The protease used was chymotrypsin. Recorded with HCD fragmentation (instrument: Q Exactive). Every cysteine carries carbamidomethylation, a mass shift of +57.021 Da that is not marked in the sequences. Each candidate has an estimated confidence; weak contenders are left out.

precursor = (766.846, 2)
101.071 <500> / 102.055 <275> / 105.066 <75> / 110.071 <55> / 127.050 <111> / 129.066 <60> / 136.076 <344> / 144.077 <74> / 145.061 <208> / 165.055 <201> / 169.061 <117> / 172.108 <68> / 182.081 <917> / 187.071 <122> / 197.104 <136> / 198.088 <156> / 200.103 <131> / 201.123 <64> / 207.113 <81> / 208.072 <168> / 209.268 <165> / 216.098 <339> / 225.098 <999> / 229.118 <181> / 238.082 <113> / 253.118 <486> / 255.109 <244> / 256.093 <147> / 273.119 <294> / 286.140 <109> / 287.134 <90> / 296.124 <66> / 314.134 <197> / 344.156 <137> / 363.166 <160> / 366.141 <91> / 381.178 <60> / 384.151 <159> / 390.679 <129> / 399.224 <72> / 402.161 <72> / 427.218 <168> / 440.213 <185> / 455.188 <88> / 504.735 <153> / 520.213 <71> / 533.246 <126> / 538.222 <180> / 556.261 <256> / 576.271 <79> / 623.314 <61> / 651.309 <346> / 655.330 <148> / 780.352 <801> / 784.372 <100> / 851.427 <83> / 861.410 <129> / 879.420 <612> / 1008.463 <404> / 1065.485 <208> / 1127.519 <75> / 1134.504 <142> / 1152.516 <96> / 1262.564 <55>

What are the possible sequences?
SHPSEIEVEGSQAY 99%

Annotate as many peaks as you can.
mz,ion
182.081,y1 +Y
253.118,y2 +A
381.178,y3 +Q
225.098,b2 +SH
538.222,b5 +PSE
651.309,b6 +I
780.352,b7 +E
390.679,b7^2
879.420,b8 +V
440.213,b8^2
1008.463,b9 +E
504.735,b9^2
1065.485,b10 +G
533.246,b10^2
1152.516,b11 +S
363.166,y3-H2O
520.213,b5-H2O
861.410,b8-H2O
1134.504,b11-H2O
1262.564,b12-H2O
197.104,a2
623.314,a6
851.427,a8
127.050,internal GS-H2O
145.061,internal GS
169.061,internal EG-H2O
172.108,internal QA-CO
187.071,internal EG
198.088,internal SQ-H2O
200.103,internal QA
201.123,internal EV-CO
216.098,internal SQ
229.118,internal EV
255.109,internal GSQ-H2O
273.119,internal GSQ
286.140,internal VEG
287.134,internal SQA
296.124,internal PSE-H2O
314.134,internal PSE
344.156,internal GSQA
402.161,internal EGSQ
427.218,internal PSEI
556.261,internal PSEIE
655.330,internal PSEIEV
101.071,Imm-Q
102.055,Imm-E
110.071,Imm-H
136.076,Imm-Y